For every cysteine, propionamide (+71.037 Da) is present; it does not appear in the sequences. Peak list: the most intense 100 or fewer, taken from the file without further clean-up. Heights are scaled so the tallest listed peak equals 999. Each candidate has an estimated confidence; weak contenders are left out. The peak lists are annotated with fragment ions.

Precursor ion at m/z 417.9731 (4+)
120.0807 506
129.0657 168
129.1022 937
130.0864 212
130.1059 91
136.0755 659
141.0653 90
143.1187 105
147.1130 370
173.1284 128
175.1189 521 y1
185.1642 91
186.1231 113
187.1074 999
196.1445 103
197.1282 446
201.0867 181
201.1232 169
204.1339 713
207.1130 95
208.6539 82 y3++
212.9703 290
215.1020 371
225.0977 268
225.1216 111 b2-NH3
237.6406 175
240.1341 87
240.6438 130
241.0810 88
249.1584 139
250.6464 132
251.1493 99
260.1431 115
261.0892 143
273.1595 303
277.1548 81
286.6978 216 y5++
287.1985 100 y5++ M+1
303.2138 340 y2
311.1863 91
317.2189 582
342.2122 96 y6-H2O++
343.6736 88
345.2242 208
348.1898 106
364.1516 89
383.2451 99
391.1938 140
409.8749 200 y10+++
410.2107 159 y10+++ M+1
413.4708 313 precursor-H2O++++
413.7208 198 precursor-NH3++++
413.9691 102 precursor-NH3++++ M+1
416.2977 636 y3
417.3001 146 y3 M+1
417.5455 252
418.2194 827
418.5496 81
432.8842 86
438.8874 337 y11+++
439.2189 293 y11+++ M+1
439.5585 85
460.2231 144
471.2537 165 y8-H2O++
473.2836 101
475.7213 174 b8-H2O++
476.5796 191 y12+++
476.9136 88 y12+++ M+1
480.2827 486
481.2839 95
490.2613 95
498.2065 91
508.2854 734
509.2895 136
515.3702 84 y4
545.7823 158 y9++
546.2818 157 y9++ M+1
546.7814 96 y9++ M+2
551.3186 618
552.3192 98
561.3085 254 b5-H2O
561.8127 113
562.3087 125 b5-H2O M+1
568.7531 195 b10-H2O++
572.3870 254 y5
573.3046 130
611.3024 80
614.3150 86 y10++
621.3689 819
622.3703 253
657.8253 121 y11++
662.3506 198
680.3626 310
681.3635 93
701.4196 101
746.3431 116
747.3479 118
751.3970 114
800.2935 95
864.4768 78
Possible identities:
1. QLLSHMEEEGVIKR - very high
PTMs: none
Monoisotopic mass: 1667.8665 Da
Mass error: -1.9 ppm
Cleavages seen: 9 of 13
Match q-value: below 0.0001
Protein's organism: Bos taurus
Precursor neutral mass: 1667.863 Da
Further peaks fit a co-eluting peptide: MKEIAEAYLGK [z=3] - 147.11 y1 | 204.13 y2 | 260.14 b2 | 317.22 y3 | 480.28 y4 | 551.32 y5 | 573.30 b5 | 680.36 y6 | 751.40 y7 | 864.48 y8

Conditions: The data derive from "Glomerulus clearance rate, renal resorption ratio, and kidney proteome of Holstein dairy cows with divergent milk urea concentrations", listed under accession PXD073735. Species sampled: Bos taurus. Sample details: strain: German Holstein; material: kidney cortex and medulla; medium: total mixed ration, 15% crude protein. Proteins were cut into peptides with trypsin. Tandem mass spectra were obtained on Q Exactive HF.